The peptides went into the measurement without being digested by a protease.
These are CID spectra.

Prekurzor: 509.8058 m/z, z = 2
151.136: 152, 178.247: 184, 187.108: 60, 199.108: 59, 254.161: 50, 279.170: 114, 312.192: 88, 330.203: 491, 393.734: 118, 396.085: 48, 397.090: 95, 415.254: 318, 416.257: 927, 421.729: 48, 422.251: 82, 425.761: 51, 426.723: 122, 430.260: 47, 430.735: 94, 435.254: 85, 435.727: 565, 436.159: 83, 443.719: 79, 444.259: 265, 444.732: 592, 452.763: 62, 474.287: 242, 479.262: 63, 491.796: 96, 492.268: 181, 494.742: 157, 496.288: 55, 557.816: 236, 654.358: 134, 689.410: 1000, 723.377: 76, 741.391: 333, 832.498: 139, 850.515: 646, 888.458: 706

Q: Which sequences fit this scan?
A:
1) APPRGPLPTL (99%)

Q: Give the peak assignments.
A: 312.192 -> y3-H2O, 330.203 -> y3, 393.734 -> b8^2, 422.251 -> b4, 425.761 -> y8^2, 435.254 -> b9-H2O^2, 444.259 -> b9^2, 474.287 -> y9^2, 689.410 -> b7, 832.498 -> y8-H2O, 850.515 -> y8
Another precursor seems to contribute: RPLEGTSFI (2+, m/z 510.28): 254.161 -> b2, 279.170 -> y2, 496.288 -> b4, 654.358 -> b6, 741.391 -> b7, 888.458 -> b8